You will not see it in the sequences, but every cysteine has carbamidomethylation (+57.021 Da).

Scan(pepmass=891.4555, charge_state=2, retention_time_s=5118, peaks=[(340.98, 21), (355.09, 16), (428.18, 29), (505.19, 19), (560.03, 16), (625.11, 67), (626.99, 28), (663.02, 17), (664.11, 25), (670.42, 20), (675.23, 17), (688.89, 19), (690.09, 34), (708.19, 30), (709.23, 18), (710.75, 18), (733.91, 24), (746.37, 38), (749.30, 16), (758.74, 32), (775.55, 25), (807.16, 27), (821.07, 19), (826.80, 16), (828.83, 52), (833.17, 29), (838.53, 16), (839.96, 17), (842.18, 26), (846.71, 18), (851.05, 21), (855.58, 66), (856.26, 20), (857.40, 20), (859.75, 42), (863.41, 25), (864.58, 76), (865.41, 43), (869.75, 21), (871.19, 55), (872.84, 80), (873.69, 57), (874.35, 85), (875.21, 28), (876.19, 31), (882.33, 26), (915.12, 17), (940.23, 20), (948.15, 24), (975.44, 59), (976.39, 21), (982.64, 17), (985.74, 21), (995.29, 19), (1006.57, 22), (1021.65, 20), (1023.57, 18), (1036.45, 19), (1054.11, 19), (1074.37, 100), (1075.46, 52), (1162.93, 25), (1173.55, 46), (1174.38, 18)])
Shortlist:
  TGTADYVVTGAWSALAAK	0.90
PTMs: none | Chemical formula: C80H124N20O26 | Theoretical neutral mass: 1780.8996 Da | Mass error: -1.7 ppm | Matched intensity: 28% | Bonds covered: 5 of 17 | Neutral mass: 1780.896 Da
Fragment annotation:
mz,ion
746.37,y7
874.35,y9
975.44,y10
1074.37,y11
1173.55,y12
708.19,b7
807.16,b8
1036.45,b11
882.33,prec-18^2
875.21,y9 iso1
976.39,y10 iso1
1075.46,y11 iso1
1174.38,y12 iso1

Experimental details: The biological source of the sample is Pieris rapae rapae. Experimental condition: health: wild-caught adult male. Digestion enzyme: trypsin. Data were collected with CID fragmentation on Orbitrap Fusion Lumos. MS2 resolution: low (0.5 m/z tolerance).